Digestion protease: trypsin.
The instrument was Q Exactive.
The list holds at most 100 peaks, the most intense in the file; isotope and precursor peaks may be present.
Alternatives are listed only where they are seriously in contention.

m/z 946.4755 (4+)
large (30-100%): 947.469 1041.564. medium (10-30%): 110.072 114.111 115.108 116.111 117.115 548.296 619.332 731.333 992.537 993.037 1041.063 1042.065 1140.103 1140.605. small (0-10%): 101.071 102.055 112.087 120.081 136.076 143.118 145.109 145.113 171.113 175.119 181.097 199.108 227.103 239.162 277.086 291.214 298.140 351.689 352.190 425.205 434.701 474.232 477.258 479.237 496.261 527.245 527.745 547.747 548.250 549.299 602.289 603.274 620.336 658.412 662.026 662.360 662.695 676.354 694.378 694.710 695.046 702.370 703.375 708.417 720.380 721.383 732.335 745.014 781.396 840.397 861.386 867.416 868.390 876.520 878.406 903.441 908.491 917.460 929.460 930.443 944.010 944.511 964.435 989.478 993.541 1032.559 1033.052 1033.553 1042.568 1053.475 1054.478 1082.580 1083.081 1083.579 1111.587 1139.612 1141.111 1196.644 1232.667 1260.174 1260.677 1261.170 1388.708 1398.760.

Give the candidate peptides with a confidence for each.
1. [iTRAQ4plex]-FGQAATM[Oxidation]EGIGAIGGT[Phospho]PPAFNRPAPGAEFAPNK[iTRAQ4plex]R | near certain

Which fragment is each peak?
101.071 (Imm-Q) | 102.055 (Imm-E) | 112.087 (Imm-R-NH3) | 114.111 (reporter ion) | 115.108 (reporter ion) | 116.111 (reporter ion) | 117.115 (reporter ion) | 120.081 (Imm-F) | 145.109 (tag ion) | 175.119 (y1) | 477.258 (b3) | 548.296 (b4) | 549.299 (b4 M+1) | 619.332 (b5) | 620.336 (b5 M+1) | 658.412 (y4) | 662.026 (y17+++) | 662.360 (y17+++ M+1) | 662.695 (y17+++ M+2) | 694.378 (y18+++) | 694.710 (y18+++ M+1) | 695.046 (y18+++ M+2) | 702.370 (b6-H2O) | 703.375 (b6-H2O M+1) | 720.380 (b6) | 721.383 (b6 M+1) | 867.416 (b7) | 876.520 (y6) | 908.491 (y15++) | 944.010 (y16++) | 944.511 (y16++ M+1) | 989.478 (b9-CH4SO) | 992.537 (y17++) | 993.037 (y17++ M+1) | 993.541 (y17++ M+2) | 1032.559 (y18-NH3++) | 1033.052 (y18-NH3++ M+1) | 1033.553 (y18-NH3++ M+2) | 1041.063 (y18++) | 1041.564 (y18++ M+1) | 1042.065 (y18++ M+2) | 1042.568 (y18++ M+3) | 1053.475 (b9) | 1054.478 (b9 M+1) | 1082.580 (y19-H3PO4++) | 1083.081 (y19-H3PO4++ M+1) | 1083.579 (y19-H3PO4++ M+2) | 1139.612 (y21-H3PO4++) | 1260.174 (y24-H3PO4++) | 1260.677 (y24-H3PO4++ M+1) | 1261.170 (y24-H3PO4++ M+2) | 1398.760 (y12)